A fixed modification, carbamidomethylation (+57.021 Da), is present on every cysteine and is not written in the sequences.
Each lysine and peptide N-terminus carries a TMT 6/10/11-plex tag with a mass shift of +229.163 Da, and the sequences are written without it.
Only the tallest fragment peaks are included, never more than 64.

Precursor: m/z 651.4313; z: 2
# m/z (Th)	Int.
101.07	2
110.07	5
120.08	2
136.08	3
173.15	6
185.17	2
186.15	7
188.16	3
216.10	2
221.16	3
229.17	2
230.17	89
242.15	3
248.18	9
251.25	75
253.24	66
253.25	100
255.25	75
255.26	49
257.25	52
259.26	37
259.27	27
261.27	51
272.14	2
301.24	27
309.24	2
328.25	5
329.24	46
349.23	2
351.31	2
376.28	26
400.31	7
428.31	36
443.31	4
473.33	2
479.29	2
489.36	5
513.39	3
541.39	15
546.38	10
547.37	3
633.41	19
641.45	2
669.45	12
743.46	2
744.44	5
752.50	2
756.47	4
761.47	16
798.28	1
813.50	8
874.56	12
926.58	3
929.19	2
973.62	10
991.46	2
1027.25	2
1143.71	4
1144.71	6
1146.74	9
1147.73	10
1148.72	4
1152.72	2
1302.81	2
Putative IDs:
- VVIQSGIK - 99%
Modified residues: only the fixed ones
Elemental formula: C54[13C]8H110N12[15N]2O15
Monoisotopic mass: 1300.8484 Da
Error: -0.3 ppm
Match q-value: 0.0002
Species: Mytilus galloprovincialis
Measured neutral mass: 1300.848 Da
Order taken from the database: none
Ion assignments:
- 101.07: immonium Q
- 230.17: tag ion
- 301.24: a1
- 329.24: b1
- 376.28: y1
- 400.31: a2
- 428.31: b2
- 489.36: y2
- 513.39: a3
- 541.39: b3
- 546.38: y3
- 633.41: y4
- 641.45: a4
- 669.45: b4
- 743.46: y5-H2O
- 744.44: y5-NH3
- 756.47: b5
- 761.47: y5
- 813.50: b6
- 874.56: y6
- 926.58: b7
- 973.62: y7

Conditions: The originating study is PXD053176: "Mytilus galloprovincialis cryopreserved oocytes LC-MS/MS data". Origin (species): Mytilus galloprovincialis. The sample: material: oocytes; multiplexed conditions: seawater control, DMSO 1.5 M, ethylene glycol 1.5 M, each cryoprotectant with flash freezing or monitored slow freezing; fraction: 7. The enzyme used for digestion was trypsin. MS/MS acquired on LTQ Orbitrap Elite.